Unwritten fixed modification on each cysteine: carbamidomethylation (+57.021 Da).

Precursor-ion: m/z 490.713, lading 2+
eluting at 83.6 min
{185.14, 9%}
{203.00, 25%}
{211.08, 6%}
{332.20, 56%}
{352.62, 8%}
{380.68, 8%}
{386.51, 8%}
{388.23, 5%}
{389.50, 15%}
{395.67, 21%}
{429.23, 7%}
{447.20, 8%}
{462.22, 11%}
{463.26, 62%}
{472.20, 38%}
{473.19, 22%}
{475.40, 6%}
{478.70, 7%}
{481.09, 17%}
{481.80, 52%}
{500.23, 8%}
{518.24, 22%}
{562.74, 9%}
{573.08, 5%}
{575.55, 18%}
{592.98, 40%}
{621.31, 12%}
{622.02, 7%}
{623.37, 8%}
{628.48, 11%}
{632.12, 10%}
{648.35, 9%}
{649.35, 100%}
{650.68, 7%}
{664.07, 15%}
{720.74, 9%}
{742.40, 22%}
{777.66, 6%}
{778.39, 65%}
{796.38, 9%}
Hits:
1) SDEWMFR(+10) (99%)
Theoretical neutral mass: 979.4097 Da; Matched intensity: 55%; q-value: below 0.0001; Protein match: Octanoyltransferase LipM (lipM, A0A0H3K8B7); Position in protein: 269-275; Neutral mass: 979.411 Da; Residues whose order the peaks leave open: none
Peak identities:
185.14 → y1
332.20 → y2
463.26 → y3
649.35 → y4
778.39 → y5
447.20 → y6++
203.00 → b2
518.24 → b4
796.38 → b6
500.23 → b4-H2O
621.31 → a5
481.80 → precursor-H2O++

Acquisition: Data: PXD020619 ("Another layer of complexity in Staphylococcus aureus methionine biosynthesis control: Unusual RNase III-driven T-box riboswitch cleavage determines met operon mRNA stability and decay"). Species of origin: Staphylococcus aureus subsp. aureus str. Newman. Digestion was done with trypsin. MS2 fragmentation method: CID. Fragment m/z values are accurate only to about 0.5.